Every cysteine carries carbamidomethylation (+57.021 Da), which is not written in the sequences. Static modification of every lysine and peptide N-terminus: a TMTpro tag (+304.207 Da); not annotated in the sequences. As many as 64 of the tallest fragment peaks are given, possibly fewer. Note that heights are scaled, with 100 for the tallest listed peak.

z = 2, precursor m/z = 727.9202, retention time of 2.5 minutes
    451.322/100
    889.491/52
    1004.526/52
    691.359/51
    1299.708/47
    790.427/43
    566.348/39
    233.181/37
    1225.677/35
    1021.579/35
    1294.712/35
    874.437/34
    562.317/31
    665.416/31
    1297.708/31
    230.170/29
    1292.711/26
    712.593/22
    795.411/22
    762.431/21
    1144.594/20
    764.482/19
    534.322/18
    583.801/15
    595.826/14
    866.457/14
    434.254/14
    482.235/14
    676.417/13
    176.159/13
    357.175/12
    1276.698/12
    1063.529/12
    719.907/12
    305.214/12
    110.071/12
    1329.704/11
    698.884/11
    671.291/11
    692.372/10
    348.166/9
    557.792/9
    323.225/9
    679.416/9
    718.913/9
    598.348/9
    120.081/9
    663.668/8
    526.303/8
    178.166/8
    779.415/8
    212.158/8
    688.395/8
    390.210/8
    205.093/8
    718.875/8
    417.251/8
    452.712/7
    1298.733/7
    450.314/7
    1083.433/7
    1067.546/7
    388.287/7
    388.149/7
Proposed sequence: EQEVVDK
Confidence: high
Other possibilities: none in contention
Formula: C51[13C]14H109N11[15N]4O21
Matched intensity: 44%
Bond coverage: 6 of 6
Protein's organism: Homo sapiens
Identified fragments: 305.214: tag ion, 357.175: internal QEV, 434.254: b1, 451.322: y1, 534.322: a2, 562.317: b2, 566.348: y2, 665.416: y3, 691.359: b3, 718.913: p-H2O²⁺, 762.431: a4, 764.482: y4, 790.427: b4, 889.491: b5, 1004.526: b6, 1021.579: y6

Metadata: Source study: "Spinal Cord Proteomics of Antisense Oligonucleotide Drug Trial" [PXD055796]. The sample originates from Homo sapiens. Protease: trypsin. Instrument: Orbitrap Astral, HCD.